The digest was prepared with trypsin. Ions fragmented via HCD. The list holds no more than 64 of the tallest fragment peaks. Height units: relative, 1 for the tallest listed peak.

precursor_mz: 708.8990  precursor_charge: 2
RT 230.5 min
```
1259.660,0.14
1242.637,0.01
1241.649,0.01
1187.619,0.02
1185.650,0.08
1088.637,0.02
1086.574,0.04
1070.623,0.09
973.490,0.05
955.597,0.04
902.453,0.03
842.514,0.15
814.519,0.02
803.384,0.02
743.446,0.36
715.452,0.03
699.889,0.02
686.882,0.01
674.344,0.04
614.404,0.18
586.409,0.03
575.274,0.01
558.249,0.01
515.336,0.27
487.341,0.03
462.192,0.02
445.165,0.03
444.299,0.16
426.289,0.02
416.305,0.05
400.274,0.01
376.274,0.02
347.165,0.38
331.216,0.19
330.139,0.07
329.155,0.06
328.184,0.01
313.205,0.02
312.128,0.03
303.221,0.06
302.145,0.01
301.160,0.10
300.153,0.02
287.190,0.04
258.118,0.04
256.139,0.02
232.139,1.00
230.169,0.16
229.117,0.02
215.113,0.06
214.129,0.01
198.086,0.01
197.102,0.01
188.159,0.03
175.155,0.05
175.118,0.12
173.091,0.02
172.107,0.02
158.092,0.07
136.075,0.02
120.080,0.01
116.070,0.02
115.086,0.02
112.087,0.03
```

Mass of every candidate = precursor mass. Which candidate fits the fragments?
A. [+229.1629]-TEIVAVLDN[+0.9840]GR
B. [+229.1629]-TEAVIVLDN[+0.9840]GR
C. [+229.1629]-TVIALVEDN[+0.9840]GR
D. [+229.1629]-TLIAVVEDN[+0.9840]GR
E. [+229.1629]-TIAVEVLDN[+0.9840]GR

E
Number of matched b and y ions: 13 for A, 13 for B, 11 for C, 11 for D and 19 for E.

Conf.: confident
Fragment annotation: 112.087 = imm(R-NH3); 158.092 = y1-NH3+; 175.118 = y1+; 214.129 = y2-H2O+; 215.113 = y2-NH3+; 229.117 = VE internal; 230.169 = whole tag; 232.139 = y2+; 300.153 = AVE internal; 303.221 = a1+; 328.184 = VEV internal; 329.155 = y3-H2O+; 330.139 = y3-NH3+; 331.216 = b1+; 347.165 = y3+; 416.305 = a2+; 426.289 = b2-H2O+; 444.299 = b2+; 445.165 = y4-NH3+; 462.192 = y4+; 487.341 = a3+; 515.336 = b3+; 558.249 = y5-NH3+; 575.274 = y5+; 586.409 = a4+; 614.404 = b4+; 674.344 = y6+; 699.889 = p-H2O++; 715.452 = a5+; 743.446 = b5+; 803.384 = y7+; 814.519 = a6+; 842.514 = b6+; 902.453 = y8+; 955.597 = b7+; 973.490 = y9+; 1070.623 = b8+; 1086.574 = y10+; 1185.650 = b9+